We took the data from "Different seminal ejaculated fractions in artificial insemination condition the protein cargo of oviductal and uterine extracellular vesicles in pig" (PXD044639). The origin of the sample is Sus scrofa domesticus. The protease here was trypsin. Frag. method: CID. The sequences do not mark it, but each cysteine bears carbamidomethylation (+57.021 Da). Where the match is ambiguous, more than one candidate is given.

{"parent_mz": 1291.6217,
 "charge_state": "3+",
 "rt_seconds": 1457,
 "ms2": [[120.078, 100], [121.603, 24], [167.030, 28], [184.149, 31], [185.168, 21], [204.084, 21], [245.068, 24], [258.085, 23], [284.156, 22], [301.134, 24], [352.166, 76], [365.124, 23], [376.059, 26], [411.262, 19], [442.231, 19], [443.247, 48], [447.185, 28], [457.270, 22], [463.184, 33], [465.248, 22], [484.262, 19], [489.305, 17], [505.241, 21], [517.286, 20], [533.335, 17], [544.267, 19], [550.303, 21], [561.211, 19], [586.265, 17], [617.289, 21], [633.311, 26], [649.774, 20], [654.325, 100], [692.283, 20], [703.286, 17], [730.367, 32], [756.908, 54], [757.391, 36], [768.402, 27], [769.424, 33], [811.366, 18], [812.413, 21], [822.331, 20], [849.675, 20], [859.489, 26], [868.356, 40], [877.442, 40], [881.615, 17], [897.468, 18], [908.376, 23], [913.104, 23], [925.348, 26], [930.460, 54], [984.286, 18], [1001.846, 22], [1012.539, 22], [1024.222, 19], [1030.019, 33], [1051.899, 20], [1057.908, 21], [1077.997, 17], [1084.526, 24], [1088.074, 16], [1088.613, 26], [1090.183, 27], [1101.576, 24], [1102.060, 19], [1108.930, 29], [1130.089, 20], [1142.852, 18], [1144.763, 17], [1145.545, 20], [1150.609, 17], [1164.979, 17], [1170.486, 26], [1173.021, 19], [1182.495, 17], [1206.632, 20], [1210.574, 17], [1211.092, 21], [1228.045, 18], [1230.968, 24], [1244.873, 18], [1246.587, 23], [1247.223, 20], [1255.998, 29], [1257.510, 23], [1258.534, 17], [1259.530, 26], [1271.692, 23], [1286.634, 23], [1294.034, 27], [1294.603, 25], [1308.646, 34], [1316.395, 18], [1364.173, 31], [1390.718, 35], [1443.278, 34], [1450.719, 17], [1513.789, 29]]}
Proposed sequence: GFFICDQPYEPVSPYSCIEAPCVLIYIPDGHTK - 0.90
Modified residues: only the fixed ones
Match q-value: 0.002
Precursor neutral mass: 3871.843 Da
Residues whose order the peaks leave open: G1-F3, C5-Q7, P8-E10, P11-V12, S13-A20, P21-I25, Y26-I27, P28-K33
Matched peaks:
immonium F 120.078
b3 352.166
b4 465.248
int. VLIY 489.305
y6 654.325
y13++ 756.908
b7 868.356
y8 930.460
y21++ 1210.574
b10 1257.510
y23++ 1308.646
y24-H2O++ 1364.173